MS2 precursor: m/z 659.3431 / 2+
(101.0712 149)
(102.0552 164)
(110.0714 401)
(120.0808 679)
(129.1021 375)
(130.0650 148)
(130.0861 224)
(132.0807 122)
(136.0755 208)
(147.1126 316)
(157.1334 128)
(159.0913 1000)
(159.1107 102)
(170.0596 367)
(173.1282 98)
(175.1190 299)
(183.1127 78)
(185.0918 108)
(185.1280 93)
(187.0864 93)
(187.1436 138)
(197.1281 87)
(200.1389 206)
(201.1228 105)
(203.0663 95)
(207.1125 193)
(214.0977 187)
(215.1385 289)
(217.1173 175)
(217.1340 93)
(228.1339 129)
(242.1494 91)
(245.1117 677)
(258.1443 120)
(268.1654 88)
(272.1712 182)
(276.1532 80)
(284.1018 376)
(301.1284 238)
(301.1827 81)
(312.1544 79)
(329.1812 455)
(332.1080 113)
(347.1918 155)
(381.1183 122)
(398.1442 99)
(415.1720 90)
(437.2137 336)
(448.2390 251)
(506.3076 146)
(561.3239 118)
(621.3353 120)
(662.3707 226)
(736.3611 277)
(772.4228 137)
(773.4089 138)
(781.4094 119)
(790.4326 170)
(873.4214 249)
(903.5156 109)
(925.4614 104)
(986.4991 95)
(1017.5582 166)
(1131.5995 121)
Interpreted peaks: 147.1126 is y1 +K | 276.1532 is y2 +E | 347.1918 is y3 +A | 448.2390 is y4 +T | 561.3239 is y5 +L | 662.3707 is y6 +T | 790.4326 is y7 +Q | 903.5156 is y8 +L | 1017.5582 is y9 +N | 1131.5995 is y10 +N | 301.1284 is b2 +WN | 415.1720 is b3 +N | 129.1021 is y1-18 | 130.0861 is y1-17 | 258.1443 is y2-18 | 329.1812 is y3-18 | 772.4228 is y7-18 | 773.4089 is y7-17 | 284.1018 is b2-17 | 398.1442 is b3-17 | 101.0712 is immonium Q | 102.0552 is immonium E | 159.0913 is immonium W
First choice: WNNLQTLTAEK - 0.99
Mods: none | Chemical formula: C58H92N16O19 | Theoretical neutral mass: 1316.6725 Da | Mass error: -0.6 ppm | Intensity explained: 41% | Cleavages seen: 10 of 10 | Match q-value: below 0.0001 | Organism: Drosophila melanogaster | Observed mass: 1316.672 Da | Stretches of unproven order: none

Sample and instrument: The sample under study is from Drosophila melanogaster. Proteins were subjected to digestion with trypsin. Tandem mass spectra were obtained on Q Exactive by means of HCD fragmentation.